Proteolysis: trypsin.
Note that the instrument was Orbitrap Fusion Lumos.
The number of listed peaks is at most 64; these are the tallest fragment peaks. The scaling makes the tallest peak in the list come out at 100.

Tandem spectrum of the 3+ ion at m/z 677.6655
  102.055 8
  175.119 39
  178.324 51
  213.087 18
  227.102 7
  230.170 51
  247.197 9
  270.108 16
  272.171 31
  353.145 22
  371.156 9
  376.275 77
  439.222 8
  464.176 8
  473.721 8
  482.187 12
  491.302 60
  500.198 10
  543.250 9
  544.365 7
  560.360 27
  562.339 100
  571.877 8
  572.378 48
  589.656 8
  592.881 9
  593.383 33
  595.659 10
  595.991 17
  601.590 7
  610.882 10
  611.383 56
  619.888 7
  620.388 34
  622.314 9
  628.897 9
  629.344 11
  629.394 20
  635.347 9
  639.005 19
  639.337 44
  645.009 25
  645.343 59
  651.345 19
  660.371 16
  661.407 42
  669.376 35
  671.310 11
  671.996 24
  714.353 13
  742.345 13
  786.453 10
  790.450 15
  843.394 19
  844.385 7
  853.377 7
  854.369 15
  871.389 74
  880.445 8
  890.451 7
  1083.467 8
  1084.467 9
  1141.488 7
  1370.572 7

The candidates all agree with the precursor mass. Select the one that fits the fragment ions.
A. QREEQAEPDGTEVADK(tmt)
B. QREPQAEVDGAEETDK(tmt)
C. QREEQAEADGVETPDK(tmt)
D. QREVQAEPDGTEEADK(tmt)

Result: A, QREEQAEPDGTEVADK(tmt). Looking at matched b and y ions, we get 11 for A, 2 for B, 6 for C and 3 for D.

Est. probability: 99%
Fragment annotation: 102.055 (E immonium) | 230.170 (intact tag) | 270.108 (PDG internal) | 371.156 (PDGT internal) | 376.275 (y1) | 491.302 (y2) | 500.198 (PDGTE internal) | 543.250 (b4) | 562.339 (y3) | 661.407 (y4) | 671.310 (b5) | 671.996 (p-NH3³⁺) | 714.353 (a6) | 742.345 (b6) | 790.450 (y5) | 843.394 (a7) | 853.377 (b7-H2O) | 854.369 (b7-NH3) | 871.389 (b7) | 1083.467 (b9) | 1084.467 (b9 13C) | 1370.572 (b12)